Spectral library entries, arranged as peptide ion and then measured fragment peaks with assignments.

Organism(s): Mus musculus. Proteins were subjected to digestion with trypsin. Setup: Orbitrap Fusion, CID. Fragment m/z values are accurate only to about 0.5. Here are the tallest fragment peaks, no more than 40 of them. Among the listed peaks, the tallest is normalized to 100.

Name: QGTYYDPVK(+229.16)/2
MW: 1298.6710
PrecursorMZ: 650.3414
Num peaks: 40
262.3 10
376.4 21 y1
387.3 4
405.3 8
433.4 16
475.5 4 y2
485.3 4
561.1 7
568.3 6
571.3 5
572.4 90 y3
573.6 20 y3 isotope
595.2 5 b5-18
596.4 21 b5-17
597.6 7 b5-17 isotope
613.4 7 b5
616.4 17
617.6 5
619.5 9
624.4 4
628.1 7
632.3 13
633.2 8
641.6 100 p-18^2+
643.9 5
684.4 10
687.5 40 y4
688.5 9 y4 isotope
693.3 4
710.3 8 b6-18
711.3 15 b6-17
713.5 5
728.3 23 b6
729.4 11 b6 isotope
822.5 4
850.4 16 y5
851.5 7 y5 isotope
1013.5 5 y6
1038.4 13
1039.5 6
How sure: almost certain

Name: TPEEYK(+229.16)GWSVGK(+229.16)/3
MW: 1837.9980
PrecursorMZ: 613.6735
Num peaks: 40
230.4 18
343.4 14
376.4 23 y1
400.4 13
433.4 61 y2
434.5 11 y2 isotope
471.5 14
489.3 16 b6^2+
490.1 26
494.6 25
499.5 34
532.5 36 y3
537.7 11
560.5 16
580.4 24 y11^3+
582.4 23
586.4 54
587.5 19
589.1 11
593.1 26
596.5 100
598.0 12
601.7 57
602.5 34
603.3 13
604.5 50
605.5 21
607.9 33 p-18^3+
619.4 84 y4
620.5 27
641.4 61
642.6 13
654.8 23 b9^2+
692.3 30 y8^2+
695.6 14
703.8 24 b10^2+
728.5 36
862.6 15 y6
884.6 28
1069.5 21
How sure: almost certain

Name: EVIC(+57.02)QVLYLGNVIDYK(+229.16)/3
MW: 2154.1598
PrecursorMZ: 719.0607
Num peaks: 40
375.7 3
376.4 16 y1
377.3 3 y1 isotope
384.5 4
499.2 3
519.5 5 y7^2+
539.4 21 y2
540.4 4 y2 isotope
547.4 3
576.2 20 y8^2+
612.3 5 b5-18
636.4 3
637.4 2
645.7 5
654.4 31 y3
655.4 7 y3 isotope
657.5 10 y9^2+
681.3 6
685.9 5 b12-18^2+
686.9 3
695.2 100 b12^2+
700.5 6
701.7 6
707.2 7
709.2 3
729.3 6 b6
749.4 3 y4-18
751.7 34 b13^2+
766.4 3
767.4 39 y4
768.4 12 y4 isotope
808.7 5
809.5 8
842.7 10 b7
890.9 18 b15^2+
907.8 3 y13^2+
1005.4 10 b8
1006.6 7
1118.4 5 b9
1119.5 3 b9 isotope
How sure: almost certain